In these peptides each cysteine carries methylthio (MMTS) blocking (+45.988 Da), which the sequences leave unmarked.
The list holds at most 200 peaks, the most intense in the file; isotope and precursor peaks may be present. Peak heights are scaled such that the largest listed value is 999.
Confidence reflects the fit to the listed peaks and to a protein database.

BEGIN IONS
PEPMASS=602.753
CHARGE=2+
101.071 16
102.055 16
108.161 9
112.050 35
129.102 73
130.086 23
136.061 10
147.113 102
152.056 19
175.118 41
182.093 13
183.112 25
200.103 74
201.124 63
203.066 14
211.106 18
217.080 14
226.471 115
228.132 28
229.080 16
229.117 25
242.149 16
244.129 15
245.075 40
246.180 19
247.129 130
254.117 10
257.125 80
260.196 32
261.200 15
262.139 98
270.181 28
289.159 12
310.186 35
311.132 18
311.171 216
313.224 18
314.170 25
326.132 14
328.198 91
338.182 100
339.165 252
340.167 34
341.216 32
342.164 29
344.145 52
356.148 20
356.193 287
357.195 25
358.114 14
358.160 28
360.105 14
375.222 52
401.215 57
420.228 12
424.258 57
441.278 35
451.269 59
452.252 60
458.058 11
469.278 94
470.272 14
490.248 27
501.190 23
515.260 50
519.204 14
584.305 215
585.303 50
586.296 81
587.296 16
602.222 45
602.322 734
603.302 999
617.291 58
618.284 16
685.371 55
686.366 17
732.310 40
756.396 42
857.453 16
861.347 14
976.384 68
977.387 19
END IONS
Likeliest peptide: EVDEDSEPER - 90%
Modifications: none | Calculated mass: 1203.4891 Da | Bond coverage: 6 of 9 | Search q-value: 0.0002 | From protein: Ubiquitin carboxyl-terminal hydrolase 39 (USP39, Q53GS9) | Protein positions: 77-86 | Protein's organism: Homo sapiens | Observed mass: 1203.491 Da | Order not shown by the fragments: E1-V2, S6-E7, P8-E9
Peak annotations: a1 102.06; y1 175.12; a2 201.12; b2-H2O 211.11; b2 229.12; b3-H2O 326.13; b3 344.15; y3 401.22; y5 617.29; y6 732.31; y7 861.35; y8 976.38; y8 isotope 977.39

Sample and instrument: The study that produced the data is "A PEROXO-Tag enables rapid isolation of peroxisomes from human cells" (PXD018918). This sample is of Homo sapiens origin. Protein cleavage by trypsin. Spectrometer: Q Exactive HF-X.